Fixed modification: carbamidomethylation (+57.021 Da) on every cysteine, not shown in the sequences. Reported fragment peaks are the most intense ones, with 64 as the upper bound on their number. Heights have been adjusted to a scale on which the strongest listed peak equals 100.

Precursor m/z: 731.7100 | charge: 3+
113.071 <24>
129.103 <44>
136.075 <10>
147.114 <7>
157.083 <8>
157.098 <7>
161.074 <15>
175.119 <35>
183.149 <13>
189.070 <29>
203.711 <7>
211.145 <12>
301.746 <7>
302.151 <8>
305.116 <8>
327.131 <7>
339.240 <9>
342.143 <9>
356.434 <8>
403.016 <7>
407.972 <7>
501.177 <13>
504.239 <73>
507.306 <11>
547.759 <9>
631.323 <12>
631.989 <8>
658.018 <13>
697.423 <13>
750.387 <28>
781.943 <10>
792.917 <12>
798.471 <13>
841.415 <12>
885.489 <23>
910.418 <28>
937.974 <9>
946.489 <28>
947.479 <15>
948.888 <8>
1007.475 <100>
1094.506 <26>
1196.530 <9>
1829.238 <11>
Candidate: GMIPLKGSTLTSPCQDFGKR 99%
Modifications: only the fixed ones; Elemental formula: C94H157N27O29S2; Theoretical neutral mass: 2192.1082 Da; Precursor mass error: -0.0 ppm; Explained intensity: 63%; Source protein: Pleckstrin (PLEK, P08567); Taxon: Homo sapiens; Precursor neutral mass: 2192.108 Da; Order taken from the database: G1-M2, P4-L5, K6-T9, L10-T11, Q15-D16, F17-K19
Annotation:
a2: 161.074
y1: 175.119
internal-IP-CO: 183.149
b2: 189.070
internal-IP: 211.145
b3: 302.151
internal-PLK: 339.240
internal-PCQD: 501.177
y8²⁺: 504.239
y4: 507.306
y9²⁺: 547.759
y6: 750.387
y15²⁺: 841.415
b9: 885.489
y7: 910.418
y17-NH3²⁺: 937.974
y17²⁺: 946.489
y8: 1007.475
y9: 1094.506

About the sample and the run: The sample under study is from Homo sapiens. Recorded for this sample: material: peripheral blood mononuclear cells; treatment: inflammatory stimulation plus dexamethasone; extract: cytoplasmic proteins. The proteins underwent trypsin digestion. Fragmentation | HCD.